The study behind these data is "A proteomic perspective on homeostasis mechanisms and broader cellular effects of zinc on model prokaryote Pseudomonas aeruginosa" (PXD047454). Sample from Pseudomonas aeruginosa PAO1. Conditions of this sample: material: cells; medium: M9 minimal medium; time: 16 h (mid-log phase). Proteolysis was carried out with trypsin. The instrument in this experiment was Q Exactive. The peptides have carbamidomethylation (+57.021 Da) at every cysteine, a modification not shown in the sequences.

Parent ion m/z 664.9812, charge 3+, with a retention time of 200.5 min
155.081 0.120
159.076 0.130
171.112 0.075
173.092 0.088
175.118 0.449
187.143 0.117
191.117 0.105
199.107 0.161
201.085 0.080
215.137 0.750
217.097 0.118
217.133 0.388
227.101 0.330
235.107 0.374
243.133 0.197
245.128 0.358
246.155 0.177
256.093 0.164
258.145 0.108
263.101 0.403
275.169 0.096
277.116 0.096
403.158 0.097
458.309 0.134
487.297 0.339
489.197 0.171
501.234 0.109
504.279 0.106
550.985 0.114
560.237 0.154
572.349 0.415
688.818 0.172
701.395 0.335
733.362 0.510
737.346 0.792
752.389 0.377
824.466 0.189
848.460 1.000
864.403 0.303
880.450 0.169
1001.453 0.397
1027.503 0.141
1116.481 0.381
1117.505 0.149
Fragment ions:
175.12  y1
235.11  a2
246.16  y2
258.15  int. TGV
263.10  b2
403.16  b4-H2O
487.30  y4
501.23  y8++
688.82  y11++
733.36  y6
737.35  y12++
864.40  y7
1001.45  y8
1116.48  y9
Best candidate: FDTGVPFLDHMMDQIAR
Estimated probability: 99%
Next best: nothing close
Elemental formula: C88H133N23O26S2; Precursor error: -0.8 ppm; Intensity explained: 40%; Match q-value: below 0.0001; Taxon: Pseudomonas aeruginosa; Observed mass: 1991.922 Da